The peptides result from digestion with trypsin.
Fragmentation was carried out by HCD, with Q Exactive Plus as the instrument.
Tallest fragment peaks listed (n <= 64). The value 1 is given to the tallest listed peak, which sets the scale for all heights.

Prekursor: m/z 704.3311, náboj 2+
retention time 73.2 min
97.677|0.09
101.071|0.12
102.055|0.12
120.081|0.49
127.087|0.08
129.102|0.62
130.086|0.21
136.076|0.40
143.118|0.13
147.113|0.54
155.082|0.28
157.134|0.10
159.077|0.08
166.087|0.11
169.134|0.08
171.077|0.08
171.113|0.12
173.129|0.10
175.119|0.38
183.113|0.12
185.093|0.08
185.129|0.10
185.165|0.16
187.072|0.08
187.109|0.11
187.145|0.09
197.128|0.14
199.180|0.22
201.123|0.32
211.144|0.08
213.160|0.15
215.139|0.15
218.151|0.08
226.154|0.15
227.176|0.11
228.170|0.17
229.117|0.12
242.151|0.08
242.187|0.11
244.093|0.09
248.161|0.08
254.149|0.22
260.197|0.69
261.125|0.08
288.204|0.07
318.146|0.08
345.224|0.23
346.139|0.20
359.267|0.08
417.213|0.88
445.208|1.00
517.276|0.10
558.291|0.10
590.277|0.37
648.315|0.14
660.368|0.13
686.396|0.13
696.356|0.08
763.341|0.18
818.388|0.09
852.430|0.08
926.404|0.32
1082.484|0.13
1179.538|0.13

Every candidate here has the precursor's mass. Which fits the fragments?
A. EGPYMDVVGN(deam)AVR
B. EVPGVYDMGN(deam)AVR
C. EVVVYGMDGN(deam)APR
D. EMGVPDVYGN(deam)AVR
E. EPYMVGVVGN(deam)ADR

Answer: B
b and y ions that find a matching peak: 4 for A, 10 for B, 4 for C, 3 for D and 1 for E.

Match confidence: very strong, 98%
What each peak is: 417.213 internal-PGVY | 136.076 imm. Y | 175.119 y1 | 590.277 y11++ | 201.123 a2 | 926.404 y8 | 345.224 y3 | 254.149 internal-VPG | 763.341 y7 | 648.315 y6 | 1179.538 y11 | 1082.484 y10 | 229.117 b2 | 102.055 a1 | 517.276 y5 | 244.093 internal-GN(deam)A